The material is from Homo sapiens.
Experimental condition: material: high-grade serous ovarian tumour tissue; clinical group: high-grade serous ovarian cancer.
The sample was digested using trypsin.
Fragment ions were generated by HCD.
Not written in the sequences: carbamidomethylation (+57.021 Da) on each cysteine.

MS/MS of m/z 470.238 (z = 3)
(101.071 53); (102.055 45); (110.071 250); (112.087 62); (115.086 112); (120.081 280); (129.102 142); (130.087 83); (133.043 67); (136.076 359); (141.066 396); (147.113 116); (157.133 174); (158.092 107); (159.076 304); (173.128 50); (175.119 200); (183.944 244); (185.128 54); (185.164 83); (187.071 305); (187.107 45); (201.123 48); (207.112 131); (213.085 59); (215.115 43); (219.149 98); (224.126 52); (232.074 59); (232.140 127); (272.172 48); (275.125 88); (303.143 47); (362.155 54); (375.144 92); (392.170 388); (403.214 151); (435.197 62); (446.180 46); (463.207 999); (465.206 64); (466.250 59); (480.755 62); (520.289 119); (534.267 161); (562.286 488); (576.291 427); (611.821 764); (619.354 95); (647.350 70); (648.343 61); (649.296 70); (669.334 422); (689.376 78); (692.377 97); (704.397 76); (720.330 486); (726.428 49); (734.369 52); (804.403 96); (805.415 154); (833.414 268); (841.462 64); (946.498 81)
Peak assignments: 175.12 (y1) | 232.14 (y2) | 392.17 (y3) | 463.21 (y4) | 576.29 (y5) | 689.38 (y6) | 804.40 (y7) | 480.76 (y8^2) | 562.29 (y9^2) | 611.82 (y10^2) | 669.33 (y11^2) | 187.07 (b2) | 720.33 (b6) | 833.41 (b7) | 946.50 (b8) | 158.09 (y1-NH3) | 215.12 (y2-NH3) | 375.14 (y3-NH3) | 446.18 (y4-NH3) | 159.08 (a2) | 805.42 (a7) | 157.13 (LA-CO internal) | 185.13 (LA internal) | 232.07 (AC internal) | 435.20 (YRD internal) | 534.27 (DVYR internal) | 112.09 (immonium R-NH3) | 133.04 (immonium C(cam)) | 136.08 (immonium Y)
Top candidate: ADVYRDILACGR, firm
PTMs: only the fixed ones
Chemical formula: C59H97N19O19S
Explained intensity: 66%
Precursor neutral mass: 1407.692 Da
Order taken from the database: none